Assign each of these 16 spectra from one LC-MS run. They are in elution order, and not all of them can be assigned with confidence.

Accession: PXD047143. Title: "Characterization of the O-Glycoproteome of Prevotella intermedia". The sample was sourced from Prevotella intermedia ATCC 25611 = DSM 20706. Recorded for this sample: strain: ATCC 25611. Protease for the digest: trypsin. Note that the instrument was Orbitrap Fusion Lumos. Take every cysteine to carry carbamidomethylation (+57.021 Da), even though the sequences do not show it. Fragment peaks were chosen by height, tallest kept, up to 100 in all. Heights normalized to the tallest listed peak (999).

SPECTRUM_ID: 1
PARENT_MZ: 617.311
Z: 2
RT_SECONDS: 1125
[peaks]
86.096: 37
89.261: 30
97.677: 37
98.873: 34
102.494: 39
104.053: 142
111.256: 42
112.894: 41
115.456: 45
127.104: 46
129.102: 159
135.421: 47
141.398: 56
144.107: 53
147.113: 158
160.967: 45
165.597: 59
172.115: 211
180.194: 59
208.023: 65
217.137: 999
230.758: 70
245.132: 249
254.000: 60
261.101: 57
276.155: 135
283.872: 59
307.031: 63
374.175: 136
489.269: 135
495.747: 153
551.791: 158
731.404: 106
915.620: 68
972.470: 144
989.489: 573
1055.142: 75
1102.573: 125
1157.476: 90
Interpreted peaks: {"86.096": "L/I immonium", "104.053": "M immonium", "129.102": "y1-H2O", "147.113": "y1", "217.137": "a2", "245.132": "b2", "276.155": "y2", "374.175": "b3", "489.269": "y4", "551.791": "y9++", "731.404": "y6", "972.470": "y8-NH3", "989.489": "y8", "1102.573": "y9"}
Best hit: MIEENKNVEK
Certainty: 0.99

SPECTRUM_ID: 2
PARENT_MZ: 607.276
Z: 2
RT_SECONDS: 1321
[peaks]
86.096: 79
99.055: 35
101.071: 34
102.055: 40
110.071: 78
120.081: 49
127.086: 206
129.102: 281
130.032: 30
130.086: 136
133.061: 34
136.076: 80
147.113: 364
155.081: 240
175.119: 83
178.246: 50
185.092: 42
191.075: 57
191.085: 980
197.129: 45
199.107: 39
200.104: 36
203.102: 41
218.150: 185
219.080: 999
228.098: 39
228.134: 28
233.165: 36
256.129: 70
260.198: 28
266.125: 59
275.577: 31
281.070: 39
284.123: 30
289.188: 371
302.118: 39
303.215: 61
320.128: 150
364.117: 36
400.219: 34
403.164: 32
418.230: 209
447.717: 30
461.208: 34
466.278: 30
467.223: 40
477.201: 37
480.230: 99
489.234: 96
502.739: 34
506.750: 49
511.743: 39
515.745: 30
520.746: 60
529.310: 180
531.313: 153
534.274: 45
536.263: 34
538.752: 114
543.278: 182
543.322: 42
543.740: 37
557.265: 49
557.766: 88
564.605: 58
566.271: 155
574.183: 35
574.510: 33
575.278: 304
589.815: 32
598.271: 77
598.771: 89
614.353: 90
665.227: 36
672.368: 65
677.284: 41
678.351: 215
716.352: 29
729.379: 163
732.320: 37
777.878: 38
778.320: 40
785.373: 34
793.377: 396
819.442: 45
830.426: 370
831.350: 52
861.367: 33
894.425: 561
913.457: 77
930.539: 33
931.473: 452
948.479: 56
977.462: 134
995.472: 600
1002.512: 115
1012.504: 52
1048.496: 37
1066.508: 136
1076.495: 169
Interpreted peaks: no assignments
Best hit: unassigned

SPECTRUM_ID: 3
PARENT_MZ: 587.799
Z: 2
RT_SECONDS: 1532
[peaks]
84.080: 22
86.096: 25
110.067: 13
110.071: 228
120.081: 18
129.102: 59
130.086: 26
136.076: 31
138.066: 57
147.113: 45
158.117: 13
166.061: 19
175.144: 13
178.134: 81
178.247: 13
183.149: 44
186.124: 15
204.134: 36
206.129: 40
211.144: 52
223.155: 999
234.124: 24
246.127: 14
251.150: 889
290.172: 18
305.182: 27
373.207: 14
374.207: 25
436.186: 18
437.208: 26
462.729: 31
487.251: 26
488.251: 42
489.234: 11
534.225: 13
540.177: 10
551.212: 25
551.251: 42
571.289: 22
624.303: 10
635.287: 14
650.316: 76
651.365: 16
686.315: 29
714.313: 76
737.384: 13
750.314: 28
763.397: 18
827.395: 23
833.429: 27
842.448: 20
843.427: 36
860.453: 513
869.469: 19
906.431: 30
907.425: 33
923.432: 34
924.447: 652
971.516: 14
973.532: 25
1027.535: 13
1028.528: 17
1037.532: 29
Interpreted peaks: no assignments
Best hit: unassigned

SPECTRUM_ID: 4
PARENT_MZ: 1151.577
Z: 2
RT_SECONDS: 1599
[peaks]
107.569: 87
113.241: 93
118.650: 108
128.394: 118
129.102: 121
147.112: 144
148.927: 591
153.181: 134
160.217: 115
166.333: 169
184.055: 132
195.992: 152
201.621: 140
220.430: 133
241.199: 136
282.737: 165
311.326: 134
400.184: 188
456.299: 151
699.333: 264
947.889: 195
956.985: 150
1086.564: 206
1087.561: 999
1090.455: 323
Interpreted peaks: no assignments
Best hit: unidentified

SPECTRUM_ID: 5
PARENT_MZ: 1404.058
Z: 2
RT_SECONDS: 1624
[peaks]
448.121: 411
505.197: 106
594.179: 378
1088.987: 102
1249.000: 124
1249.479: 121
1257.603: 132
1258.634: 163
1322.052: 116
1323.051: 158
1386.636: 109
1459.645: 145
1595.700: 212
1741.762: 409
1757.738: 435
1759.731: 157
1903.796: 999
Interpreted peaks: no assignments
Best hit: no confident match

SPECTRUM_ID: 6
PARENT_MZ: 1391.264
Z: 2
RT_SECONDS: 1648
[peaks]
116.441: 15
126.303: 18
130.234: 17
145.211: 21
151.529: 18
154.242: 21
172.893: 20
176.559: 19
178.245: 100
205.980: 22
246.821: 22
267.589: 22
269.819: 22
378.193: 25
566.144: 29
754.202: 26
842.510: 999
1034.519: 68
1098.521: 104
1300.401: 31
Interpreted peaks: no assignments
Best hit: unassigned

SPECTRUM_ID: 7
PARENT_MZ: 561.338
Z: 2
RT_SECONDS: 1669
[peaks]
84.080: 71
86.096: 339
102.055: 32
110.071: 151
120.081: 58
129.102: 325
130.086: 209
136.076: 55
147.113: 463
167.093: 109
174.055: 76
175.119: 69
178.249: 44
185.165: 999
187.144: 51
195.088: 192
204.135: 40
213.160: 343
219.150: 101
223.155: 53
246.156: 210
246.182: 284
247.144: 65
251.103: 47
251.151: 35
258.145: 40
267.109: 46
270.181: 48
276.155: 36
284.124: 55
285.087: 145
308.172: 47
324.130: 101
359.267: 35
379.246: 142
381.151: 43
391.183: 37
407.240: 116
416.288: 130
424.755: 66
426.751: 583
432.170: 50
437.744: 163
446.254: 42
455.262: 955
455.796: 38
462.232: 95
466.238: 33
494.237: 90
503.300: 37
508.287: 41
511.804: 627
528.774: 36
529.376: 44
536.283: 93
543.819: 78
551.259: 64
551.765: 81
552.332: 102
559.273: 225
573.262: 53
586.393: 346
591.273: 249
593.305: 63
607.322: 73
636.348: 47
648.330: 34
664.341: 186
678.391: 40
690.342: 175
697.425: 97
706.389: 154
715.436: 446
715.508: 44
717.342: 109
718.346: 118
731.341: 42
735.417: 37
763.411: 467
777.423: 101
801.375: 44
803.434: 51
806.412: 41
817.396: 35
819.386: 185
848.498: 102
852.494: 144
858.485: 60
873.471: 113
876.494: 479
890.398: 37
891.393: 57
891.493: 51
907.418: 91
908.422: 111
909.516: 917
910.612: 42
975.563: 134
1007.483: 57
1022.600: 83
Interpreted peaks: no assignments
Best hit: unidentified

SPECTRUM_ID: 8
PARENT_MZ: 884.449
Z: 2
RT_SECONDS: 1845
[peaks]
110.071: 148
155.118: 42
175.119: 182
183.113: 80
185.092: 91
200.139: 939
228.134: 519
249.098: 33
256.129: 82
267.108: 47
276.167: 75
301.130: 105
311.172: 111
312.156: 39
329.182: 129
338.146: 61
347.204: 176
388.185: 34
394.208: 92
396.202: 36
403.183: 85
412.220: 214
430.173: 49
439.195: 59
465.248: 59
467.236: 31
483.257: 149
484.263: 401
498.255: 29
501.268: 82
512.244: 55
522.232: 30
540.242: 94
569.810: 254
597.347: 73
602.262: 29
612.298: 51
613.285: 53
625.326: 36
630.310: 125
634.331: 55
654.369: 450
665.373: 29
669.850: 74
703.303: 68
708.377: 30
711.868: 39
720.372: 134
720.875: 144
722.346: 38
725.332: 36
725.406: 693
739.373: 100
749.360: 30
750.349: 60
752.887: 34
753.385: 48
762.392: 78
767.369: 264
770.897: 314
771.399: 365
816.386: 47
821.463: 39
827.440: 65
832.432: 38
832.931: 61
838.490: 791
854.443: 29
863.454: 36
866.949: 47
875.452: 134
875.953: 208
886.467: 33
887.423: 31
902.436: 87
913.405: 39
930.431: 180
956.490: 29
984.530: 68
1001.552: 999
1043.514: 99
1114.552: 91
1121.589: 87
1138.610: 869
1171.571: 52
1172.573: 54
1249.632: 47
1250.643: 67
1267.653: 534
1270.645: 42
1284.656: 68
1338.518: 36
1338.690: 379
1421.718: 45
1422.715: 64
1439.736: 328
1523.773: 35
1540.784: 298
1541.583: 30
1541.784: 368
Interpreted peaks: no assignments
Best hit: unidentified
Some peaks fit a peptide that may have been co-isolated: NITTAEHYLAGIHATR, charge 2, m/z 884.46; its peaks: y1 175.119, b2 228.134, y2 276.167, b3 329.182, y3 347.204, y4 484.263, b5 501.268, y5 597.347, b6 630.310, y6 654.369, y7 725.406, b7 767.369, y8 838.490, b8 930.431, y9 1001.552, b9 1043.514, b10 1114.552, y10 1138.610, b11 1171.571, y11 1267.653, b12 1284.656, y12 1338.690, b13 1421.718, y13 1439.736, y14 1540.784

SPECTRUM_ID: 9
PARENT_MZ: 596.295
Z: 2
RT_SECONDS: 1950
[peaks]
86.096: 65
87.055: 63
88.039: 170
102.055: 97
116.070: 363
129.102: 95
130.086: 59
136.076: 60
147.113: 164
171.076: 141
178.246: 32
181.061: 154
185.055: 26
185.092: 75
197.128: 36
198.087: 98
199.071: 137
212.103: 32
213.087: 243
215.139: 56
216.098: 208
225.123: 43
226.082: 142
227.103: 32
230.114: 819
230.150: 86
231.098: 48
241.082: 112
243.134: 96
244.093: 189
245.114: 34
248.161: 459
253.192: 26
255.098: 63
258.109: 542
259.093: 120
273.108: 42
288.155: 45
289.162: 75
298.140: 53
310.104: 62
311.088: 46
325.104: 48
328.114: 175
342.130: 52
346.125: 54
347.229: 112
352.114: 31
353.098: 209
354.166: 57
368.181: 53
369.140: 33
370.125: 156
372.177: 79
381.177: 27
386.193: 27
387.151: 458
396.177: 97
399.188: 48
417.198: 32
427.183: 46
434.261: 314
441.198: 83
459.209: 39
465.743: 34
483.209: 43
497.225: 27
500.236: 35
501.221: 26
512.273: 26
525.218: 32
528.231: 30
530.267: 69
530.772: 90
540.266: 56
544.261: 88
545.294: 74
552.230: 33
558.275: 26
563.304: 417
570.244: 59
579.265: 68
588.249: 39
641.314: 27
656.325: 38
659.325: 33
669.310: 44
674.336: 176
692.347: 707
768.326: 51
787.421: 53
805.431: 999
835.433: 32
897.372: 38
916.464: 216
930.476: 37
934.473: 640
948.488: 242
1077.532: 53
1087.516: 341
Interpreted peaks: no assignments
Best hit: no peptide assigned

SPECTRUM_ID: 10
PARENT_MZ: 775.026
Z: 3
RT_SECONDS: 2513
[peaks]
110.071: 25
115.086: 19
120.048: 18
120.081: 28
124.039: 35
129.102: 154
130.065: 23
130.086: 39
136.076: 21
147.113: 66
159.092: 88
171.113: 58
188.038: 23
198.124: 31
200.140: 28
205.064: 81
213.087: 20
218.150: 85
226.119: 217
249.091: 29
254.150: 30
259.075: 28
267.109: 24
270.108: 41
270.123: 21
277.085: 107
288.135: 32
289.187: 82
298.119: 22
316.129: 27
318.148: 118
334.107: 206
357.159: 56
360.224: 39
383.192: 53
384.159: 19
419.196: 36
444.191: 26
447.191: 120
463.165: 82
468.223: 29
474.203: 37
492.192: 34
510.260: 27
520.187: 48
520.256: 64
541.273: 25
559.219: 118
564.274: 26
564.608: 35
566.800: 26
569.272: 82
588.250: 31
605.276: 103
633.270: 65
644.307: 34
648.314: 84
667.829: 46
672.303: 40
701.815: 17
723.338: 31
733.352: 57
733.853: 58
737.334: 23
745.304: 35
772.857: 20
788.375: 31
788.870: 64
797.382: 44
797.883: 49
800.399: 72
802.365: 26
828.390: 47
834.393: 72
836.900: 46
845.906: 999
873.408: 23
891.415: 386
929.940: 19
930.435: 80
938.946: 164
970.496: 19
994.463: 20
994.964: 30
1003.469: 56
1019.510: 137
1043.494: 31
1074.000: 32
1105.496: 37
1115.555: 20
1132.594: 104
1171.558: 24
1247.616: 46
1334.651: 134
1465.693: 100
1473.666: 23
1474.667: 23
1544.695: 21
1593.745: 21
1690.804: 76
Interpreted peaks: {"129.102": "y1-H2O", "130.086": "y1-NH3", "147.113": "y1", "159.092": "W immonium", "171.113": "b2", "198.124": "internal PQ-CO", "200.140": "y2-H2O", "205.064": "internal GM(ox)", "218.150": "y2", "226.119": "internal PQ", "249.091": "internal M(ox)E-CO", "254.150": "b3-CH4SO", "259.075": "internal M(ox)E-H2O", "277.085": "internal M(ox)E", "288.135": "internal EW-CO", "289.187": "y3", "298.119": "internal EW-H2O", "316.129": "internal EW", "318.148": "b3", "334.107": "internal GM(ox)E", "357.159": "internal PQM", "360.224": "y4", "383.192": "b4-CH4SO", "419.196": "a4", "444.191": "internal PQMS", "447.191": "b4", "463.165": "internal M(ox)EW", "510.260": "y9++", "520.187": "internal GM(ox)EW", "520.256": "y5", "559.219": "internal PQMSD", "566.800": "y10++", "569.272": "b5-CH4SO", "605.276": "a5", "633.270": "b5", "648.314": "y6", "667.829": "y12++", "672.303": "internal PQMSDL", "733.352": "y13++", "733.853": "y13++ isotope", "737.334": "y19+++", "788.375": "y14-H2O++", "788.870": "y14-NH3++", "797.382": "y14++", "797.883": "y14++ isotope", "834.393": "y7", "836.900": "y15-H2O++", "845.906": "y15++", "891.415": "y8", "929.940": "y16-H2O++", "930.435": "y16-NH3++", "938.946": "y16++", "994.463": "y17-H2O++", "994.964": "y17-H2O++ isotope", "1003.469": "y17++", "1019.510": "y9", "1105.496": "y19++", "1132.594": "y10", "1247.616": "y11", "1334.651": "y12", "1465.693": "y13", "1593.745": "y14", "1690.804": "y15"}
Best hit: LGM(ox)EWPQMSDLKGWQCAAAK
Certainty: 0.99

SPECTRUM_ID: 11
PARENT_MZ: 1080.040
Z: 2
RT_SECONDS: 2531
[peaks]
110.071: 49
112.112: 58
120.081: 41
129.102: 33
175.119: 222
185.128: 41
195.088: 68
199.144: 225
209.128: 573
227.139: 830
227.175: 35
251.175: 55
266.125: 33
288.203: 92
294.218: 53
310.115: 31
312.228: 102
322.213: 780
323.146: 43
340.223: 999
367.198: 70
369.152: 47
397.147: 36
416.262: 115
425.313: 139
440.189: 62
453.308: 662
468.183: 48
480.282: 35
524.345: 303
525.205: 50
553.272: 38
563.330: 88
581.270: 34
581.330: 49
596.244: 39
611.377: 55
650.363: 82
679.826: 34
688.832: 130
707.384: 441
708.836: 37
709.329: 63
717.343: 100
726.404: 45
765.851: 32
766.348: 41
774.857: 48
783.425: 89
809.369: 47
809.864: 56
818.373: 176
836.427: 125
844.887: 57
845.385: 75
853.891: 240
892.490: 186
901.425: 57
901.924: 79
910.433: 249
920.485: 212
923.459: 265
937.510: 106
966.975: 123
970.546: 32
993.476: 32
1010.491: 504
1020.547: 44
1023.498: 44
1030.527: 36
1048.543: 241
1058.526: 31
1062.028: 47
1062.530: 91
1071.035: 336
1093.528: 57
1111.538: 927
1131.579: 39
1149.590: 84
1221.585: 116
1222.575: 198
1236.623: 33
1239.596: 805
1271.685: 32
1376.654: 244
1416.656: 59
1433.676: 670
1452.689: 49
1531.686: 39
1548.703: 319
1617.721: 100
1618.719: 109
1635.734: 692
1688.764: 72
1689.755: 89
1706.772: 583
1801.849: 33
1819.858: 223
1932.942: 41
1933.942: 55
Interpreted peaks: no assignments
Best hit: none found
Some peaks fit a peptide that may have been co-isolated: INILASDGHQTSSEGSFQIR, charge 2, m/z 1080.54; its peaks: y1 175.119, y2 288.203, y3 416.262, y4 563.330, y5 650.363, y6 707.384, y7 836.427, y8 923.459, y9 1010.491, y10 1111.538, y11 1239.596, y12 1376.654, y13 1433.676, y14 1548.703, y15 1635.734, y16 1706.772, y17 1819.858, y18 1932.942

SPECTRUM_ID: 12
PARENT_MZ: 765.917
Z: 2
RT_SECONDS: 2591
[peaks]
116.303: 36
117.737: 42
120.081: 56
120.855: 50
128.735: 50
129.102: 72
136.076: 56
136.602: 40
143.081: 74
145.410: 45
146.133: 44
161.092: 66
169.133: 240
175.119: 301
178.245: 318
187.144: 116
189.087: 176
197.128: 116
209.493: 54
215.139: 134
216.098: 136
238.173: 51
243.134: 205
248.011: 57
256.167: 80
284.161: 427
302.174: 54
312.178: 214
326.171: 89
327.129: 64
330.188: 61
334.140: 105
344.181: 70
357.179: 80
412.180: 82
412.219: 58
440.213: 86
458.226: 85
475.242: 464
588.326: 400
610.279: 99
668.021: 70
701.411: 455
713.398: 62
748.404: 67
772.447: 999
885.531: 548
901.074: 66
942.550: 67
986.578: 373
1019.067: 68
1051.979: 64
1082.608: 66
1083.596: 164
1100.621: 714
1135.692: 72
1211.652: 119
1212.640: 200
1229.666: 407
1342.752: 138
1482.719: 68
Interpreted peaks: no assignments
Best hit: unidentified

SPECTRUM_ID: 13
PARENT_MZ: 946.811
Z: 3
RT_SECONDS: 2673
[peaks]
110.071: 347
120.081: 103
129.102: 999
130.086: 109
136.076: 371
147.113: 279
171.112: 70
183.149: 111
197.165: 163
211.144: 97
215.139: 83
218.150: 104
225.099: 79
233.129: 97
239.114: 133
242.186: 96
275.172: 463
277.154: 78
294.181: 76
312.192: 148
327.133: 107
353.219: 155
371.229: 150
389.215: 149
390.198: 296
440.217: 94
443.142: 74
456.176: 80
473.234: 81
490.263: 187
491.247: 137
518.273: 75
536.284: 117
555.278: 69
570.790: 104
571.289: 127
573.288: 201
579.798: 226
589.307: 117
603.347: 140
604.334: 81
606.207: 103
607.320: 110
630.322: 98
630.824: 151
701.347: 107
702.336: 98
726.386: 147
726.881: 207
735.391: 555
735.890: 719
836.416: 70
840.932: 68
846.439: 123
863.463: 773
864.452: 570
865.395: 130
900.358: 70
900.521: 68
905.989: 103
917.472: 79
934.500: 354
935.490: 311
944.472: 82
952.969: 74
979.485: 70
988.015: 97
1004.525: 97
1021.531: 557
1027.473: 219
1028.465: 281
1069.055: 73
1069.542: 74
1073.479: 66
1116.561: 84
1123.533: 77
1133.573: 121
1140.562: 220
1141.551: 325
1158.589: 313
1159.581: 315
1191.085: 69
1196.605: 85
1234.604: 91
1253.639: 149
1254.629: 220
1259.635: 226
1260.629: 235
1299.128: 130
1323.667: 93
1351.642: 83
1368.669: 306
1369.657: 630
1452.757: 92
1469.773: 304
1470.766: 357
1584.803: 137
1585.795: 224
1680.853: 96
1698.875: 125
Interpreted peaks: no assignments
Best hit: not identified

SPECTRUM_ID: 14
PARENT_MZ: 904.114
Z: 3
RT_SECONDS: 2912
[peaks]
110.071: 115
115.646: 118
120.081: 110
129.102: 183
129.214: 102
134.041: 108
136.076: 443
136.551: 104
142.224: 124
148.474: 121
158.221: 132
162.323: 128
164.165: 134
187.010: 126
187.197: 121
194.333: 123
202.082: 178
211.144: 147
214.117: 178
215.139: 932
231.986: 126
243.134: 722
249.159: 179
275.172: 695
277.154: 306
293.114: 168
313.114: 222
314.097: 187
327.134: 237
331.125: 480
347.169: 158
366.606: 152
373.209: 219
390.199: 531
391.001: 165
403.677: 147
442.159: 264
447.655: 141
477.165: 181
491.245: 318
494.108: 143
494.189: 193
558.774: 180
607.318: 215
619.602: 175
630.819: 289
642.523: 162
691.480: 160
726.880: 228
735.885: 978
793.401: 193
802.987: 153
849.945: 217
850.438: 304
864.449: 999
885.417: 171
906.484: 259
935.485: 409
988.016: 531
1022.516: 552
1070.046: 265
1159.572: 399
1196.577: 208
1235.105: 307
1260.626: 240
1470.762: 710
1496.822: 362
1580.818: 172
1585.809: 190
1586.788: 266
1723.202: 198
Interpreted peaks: no assignments
Best hit: no peptide assigned

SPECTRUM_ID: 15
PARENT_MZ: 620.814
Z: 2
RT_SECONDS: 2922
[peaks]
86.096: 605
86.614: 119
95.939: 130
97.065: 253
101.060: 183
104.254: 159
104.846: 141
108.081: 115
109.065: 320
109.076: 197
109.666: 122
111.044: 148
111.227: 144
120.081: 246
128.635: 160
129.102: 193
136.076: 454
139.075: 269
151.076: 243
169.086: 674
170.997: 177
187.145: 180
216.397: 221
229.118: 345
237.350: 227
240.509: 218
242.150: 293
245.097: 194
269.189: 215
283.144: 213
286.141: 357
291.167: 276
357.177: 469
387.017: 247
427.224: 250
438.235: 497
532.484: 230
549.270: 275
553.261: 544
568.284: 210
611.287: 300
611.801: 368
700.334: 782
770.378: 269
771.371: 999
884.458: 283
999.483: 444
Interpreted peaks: no assignments
Best hit: unassigned

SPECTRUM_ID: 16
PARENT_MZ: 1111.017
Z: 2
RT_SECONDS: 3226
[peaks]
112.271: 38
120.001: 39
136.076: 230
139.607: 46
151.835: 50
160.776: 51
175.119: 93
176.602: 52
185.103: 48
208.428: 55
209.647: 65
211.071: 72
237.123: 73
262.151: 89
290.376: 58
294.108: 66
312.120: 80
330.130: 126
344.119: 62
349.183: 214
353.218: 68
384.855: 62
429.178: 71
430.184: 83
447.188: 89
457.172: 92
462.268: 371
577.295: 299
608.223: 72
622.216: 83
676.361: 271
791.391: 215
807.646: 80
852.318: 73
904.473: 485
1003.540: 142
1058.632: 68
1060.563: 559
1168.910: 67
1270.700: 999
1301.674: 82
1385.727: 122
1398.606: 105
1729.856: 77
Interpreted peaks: no assignments
Best hit: no confident match